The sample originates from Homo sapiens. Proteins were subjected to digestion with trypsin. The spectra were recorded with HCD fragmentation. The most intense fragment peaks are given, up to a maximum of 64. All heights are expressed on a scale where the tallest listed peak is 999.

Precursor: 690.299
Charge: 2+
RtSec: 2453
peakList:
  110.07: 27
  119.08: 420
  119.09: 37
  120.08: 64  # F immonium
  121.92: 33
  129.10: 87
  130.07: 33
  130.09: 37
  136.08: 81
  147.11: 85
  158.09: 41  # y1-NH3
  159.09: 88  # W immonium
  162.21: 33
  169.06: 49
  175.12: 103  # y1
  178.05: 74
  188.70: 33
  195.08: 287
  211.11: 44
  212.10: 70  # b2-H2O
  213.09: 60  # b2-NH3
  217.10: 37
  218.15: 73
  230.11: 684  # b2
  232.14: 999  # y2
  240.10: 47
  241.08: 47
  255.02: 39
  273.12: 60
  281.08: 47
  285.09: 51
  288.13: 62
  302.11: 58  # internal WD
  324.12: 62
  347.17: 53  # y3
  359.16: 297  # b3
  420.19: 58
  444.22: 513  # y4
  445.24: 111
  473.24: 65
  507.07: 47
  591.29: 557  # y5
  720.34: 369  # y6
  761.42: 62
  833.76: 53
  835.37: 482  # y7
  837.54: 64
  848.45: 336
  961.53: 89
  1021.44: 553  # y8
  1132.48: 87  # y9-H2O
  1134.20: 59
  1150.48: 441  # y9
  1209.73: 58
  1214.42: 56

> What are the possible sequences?
TQEWDEFPN[Deamidated]GR
Estimated confidence: high, 99%